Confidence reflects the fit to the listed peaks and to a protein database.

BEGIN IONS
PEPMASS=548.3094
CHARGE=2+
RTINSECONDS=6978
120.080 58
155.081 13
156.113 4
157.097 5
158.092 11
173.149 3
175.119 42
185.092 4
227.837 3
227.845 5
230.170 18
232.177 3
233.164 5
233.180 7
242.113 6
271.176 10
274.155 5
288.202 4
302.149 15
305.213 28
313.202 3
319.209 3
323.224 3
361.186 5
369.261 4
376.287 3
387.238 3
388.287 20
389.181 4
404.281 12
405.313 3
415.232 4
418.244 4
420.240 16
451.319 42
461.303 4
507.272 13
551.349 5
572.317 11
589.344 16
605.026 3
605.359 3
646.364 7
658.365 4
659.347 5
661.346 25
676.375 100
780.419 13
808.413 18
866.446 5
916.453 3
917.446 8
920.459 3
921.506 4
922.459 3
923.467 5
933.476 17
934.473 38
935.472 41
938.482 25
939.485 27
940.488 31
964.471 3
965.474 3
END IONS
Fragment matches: 175.119 -> y1 +R; 288.202 -> y2 +L; 589.344 -> y5 +PGF; 676.375 -> y6 +S; 420.240 -> b1 +(tmtpro)-D; 507.272 -> b2 +S; 661.346 -> b4 +PG; 808.413 -> b5 +F; 921.506 -> b6 +L; 158.092 -> y1-NH3; 271.176 -> y2-NH3; 418.244 -> y3-NH3; 572.317 -> y5-NH3; 658.365 -> y6-H2O; 659.347 -> y6-NH3; 780.419 -> a5; 155.081 -> PG internal; 157.097 -> SP-CO internal; 185.092 -> SP internal; 242.113 -> SPG internal; 302.149 -> PGF internal; 389.181 -> SPGF internal; 415.232 -> PGFL internal; 120.080 -> imm. F; 305.213 -> cleaved tag
Putative IDs:
1. (tmtpro)-DSPGFLR - 0.99
PTMs: a TMTpro tag on the N-terminus
Formula: C43[13C]7H79N11[15N]2O14
Error: -0.2 ppm
Precursor neutral mass: 1094.604 Da
Residues the ladder does not order: P3-G4

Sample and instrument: The sample comes from Homo sapiens. Proteins were cut into peptides with trypsin. Tandem mass spectra were obtained by HCD.